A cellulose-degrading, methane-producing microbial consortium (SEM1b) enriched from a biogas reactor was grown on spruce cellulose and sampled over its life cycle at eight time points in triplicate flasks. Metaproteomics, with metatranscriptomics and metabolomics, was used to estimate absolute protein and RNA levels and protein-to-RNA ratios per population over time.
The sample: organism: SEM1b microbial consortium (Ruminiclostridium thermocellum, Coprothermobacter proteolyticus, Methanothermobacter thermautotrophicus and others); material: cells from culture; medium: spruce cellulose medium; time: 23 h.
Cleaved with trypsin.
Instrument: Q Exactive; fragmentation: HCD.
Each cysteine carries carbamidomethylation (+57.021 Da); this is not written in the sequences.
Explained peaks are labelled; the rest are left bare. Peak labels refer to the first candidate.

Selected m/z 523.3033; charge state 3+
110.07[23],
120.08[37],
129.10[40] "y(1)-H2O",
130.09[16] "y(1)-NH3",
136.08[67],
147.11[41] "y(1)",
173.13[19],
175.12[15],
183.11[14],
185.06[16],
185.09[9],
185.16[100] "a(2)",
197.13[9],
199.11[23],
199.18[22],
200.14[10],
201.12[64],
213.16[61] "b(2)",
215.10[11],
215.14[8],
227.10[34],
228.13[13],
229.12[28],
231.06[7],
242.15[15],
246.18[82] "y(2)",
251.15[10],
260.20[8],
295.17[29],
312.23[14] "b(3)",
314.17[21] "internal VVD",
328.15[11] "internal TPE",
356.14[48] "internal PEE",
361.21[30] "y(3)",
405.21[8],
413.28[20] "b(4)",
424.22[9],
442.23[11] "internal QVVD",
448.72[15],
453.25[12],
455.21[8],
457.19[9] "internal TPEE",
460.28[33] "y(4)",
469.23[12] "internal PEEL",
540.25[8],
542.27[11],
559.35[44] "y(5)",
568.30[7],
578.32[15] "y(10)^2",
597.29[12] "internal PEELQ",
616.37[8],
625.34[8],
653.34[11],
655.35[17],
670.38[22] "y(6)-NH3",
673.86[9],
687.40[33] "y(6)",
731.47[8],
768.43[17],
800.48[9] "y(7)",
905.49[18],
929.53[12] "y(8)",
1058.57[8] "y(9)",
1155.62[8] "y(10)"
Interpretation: VIVTPEELQVVDVK
Probability: 99%
Modifications: none | Error: +0.8 ppm | Cleavages seen: 12 of 13 | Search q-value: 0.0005 | Source protein: Ig domain protein (Cthe_2348, A3DHX1) | Residues: 302-315 | Species: Acetivibrio thermocellus | Measured neutral mass: 1566.888 Da | Order taken from the database: V1-I2